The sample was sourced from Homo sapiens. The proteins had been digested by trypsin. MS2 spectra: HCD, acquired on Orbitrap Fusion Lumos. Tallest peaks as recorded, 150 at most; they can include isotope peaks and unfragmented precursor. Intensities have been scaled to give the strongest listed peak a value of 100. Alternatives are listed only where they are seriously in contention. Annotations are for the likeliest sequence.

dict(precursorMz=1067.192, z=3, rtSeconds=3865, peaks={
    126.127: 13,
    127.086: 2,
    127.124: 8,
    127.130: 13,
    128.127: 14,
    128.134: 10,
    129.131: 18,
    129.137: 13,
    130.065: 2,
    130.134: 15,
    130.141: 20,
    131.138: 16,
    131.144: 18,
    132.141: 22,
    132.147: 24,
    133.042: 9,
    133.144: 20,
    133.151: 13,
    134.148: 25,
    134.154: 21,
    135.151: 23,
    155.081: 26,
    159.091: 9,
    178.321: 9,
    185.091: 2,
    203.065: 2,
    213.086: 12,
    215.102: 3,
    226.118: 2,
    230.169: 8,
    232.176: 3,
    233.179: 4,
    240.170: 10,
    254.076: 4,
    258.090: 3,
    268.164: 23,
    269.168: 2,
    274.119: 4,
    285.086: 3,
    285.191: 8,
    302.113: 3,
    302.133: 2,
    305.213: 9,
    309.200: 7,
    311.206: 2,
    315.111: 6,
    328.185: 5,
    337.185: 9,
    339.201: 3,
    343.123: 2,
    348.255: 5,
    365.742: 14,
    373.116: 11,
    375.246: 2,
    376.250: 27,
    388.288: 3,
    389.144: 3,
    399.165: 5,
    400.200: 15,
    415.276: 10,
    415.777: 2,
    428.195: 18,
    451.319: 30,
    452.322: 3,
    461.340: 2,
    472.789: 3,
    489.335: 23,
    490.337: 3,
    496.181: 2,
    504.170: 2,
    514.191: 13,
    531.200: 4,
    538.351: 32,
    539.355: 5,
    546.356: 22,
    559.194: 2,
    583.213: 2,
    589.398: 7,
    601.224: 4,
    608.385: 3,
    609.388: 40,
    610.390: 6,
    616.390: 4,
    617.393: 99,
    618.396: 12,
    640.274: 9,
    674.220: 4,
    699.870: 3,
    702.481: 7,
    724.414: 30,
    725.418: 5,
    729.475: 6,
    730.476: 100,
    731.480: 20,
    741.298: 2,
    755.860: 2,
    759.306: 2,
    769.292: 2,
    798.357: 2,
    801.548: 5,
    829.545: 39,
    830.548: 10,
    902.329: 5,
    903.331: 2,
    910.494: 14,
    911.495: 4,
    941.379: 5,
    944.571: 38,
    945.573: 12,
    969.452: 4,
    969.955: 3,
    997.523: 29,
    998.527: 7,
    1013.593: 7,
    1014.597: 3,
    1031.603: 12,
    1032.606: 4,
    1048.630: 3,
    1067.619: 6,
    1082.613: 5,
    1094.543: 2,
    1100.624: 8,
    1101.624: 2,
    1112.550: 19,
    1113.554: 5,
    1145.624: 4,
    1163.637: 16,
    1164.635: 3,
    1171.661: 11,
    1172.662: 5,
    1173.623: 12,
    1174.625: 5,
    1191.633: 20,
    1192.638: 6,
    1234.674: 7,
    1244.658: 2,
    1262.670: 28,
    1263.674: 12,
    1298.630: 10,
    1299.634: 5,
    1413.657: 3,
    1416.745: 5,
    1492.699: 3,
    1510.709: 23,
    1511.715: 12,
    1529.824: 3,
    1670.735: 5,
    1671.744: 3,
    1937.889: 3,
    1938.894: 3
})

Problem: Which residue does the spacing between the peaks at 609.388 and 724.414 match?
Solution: gap=115.026; residue=aspartate (D); residue mass=115.027

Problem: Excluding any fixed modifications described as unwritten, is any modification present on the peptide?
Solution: Yes; a TMTpro tag on the N-terminus, carbamidomethylation on C9, carbamidomethylation on C14 and a TMTpro tag on K24.

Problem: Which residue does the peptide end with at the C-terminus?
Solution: K, that is, lysine.

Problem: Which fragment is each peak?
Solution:
y1 +K[+304.2071]: 451.319
y2 +S: 538.351
y3 +A: 609.388
y4 +D: 724.414
y5 +W: 910.494
y6 +S: 997.523
y7 +D: 1112.550
y8 +W: 1298.630
y9 +D: 1413.657
y10 +P: 1510.709
y10 2+: 755.860
y11 +C[+57.0215]: 1670.735
y14 +PGL: 1937.889
y14 2+: 969.452
b1 +[+304.2071]-A: 376.250
b2 +L: 489.335
b3 +G: 546.356
b4 +A: 617.393
b5 +L: 730.476
b6 +V: 829.545
b7 +D: 944.571
b8 +S: 1031.603
b9 +C[+57.0215]: 1191.633
b10 +A: 1262.670
b12 +PG: 1416.745
b13 +L: 1529.824
y7-H2O: 1094.543
y10-H2O: 1492.699
b8-H2O: 1013.593
b9-H2O: 1173.623
b10-H2O: 1244.658
a1: 348.255
a2: 461.340
a4: 589.398
a5: 702.481
a6: 801.548
a9: 1163.637
a10: 1234.674
int(PG-CO): 127.086
int(PG): 155.081
int(PD-CO): 185.091
int(DS): 203.065
int(PD): 213.086
int(VD): 215.102
int(APG): 226.118
int(C[+57.0215]P): 258.090
int(PGL): 268.164
int(SW): 274.119
int(DW): 302.113
int(VDS): 302.133
int(LVD): 328.185
int(APGL): 339.201
int(C[+57.0215]PD): 373.116
int(WDS): 389.144
int(PDW): 399.165
int(PGLC[+57.0215]): 428.195
int(DWDS): 504.170
int(PDWD): 514.191
int(C[+57.0215]PDW): 559.194
int(PDWDS): 601.224
int(PGLC[+57.0215]PD): 640.274
imm(C(cam)): 133.042
imm(W): 159.091
cleaved tag: 305.213
reporter ion: 126.127
reporter ion: 127.124
reporter ion: 127.130
reporter ion: 128.127
reporter ion: 128.134
reporter ion: 129.131
reporter ion: 129.137
reporter ion: 130.134
reporter ion: 130.141
reporter ion: 131.138
reporter ion: 131.144
reporter ion: 132.141
reporter ion: 132.147
reporter ion: 133.144
reporter ion: 133.151
reporter ion: 134.148
reporter ion: 134.154
reporter ion: 135.151
int(PGL) isotope: 269.168
y1 isotope: 452.322
b2 isotope: 490.337
y2 isotope: 539.355
y3 isotope: 610.390
b4 isotope: 618.396
y4 isotope: 725.418
b5 isotope: 731.480
b6 isotope: 830.548
y5 isotope: 911.495
b7 isotope: 945.573
y14 2+ isotope: 969.955
y6 isotope: 998.527
b8-H2O isotope: 1014.597
b8 isotope: 1032.606
y7 isotope: 1113.554
a9 isotope: 1164.635
b9-H2O isotope: 1174.625
b9 isotope: 1192.638
b10 isotope: 1263.674
y8 isotope: 1299.634
y10 isotope: 1511.715
y11 isotope: 1671.744
y14 isotope: 1938.894

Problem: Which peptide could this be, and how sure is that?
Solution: [+304.2071]-ALGALVDSC[+57.0215]APGLC[+57.0215]PDWDSWDASK[+304.2071], very strong, 99%

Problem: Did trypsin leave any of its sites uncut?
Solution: None present.

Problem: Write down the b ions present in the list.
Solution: b1, b2, b3, b4, b5, b6, b7, b8, b9, b10, b12 and b13.